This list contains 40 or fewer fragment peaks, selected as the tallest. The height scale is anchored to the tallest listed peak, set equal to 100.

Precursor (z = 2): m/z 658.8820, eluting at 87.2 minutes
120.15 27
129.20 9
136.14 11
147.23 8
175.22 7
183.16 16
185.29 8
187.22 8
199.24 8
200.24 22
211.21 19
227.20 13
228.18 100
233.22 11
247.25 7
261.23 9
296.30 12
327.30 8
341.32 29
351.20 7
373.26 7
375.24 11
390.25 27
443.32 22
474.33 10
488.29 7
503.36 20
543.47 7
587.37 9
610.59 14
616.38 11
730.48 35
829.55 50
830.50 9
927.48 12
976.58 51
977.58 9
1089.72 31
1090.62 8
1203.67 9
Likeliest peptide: INLFVNLLNEK
Estimated probability: 0.99
Also possible: none
Modified residues: none; Elemental formula: C61H101N15O17; Matched intensity: 73%; Cleavages seen: 9 of 10; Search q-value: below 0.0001; Stretches of unproven order: N9-E10
Interpreted peaks: 120.15 -> Imm-F, 129.20 -> y1-H2O, 147.23 -> y1, 200.24 -> a2, 211.21 -> b2-NH3, 228.18 -> b2, 341.32 -> b3, 373.26 -> y3-NH3, 390.25 -> y3, 488.29 -> b4, 503.36 -> y4, 587.37 -> b5, 616.38 -> y5, 730.48 -> y6, 829.55 -> y7, 830.50 -> y7 iso1, 927.48 -> b8, 976.58 -> y8, 977.58 -> y8 iso1, 1089.72 -> y9, 1090.62 -> y9 iso1, 1203.67 -> y10

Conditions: Species sampled: Salmonella phage SPN3US. Conditions of this sample: material: cells; medium: M9CA medium with glucose. The peptides come from proteins digested with trypsin. Instrument | Orbitrap Fusion Lumos. Fragments were measured at unit resolution, so match them within 0.5 m/z.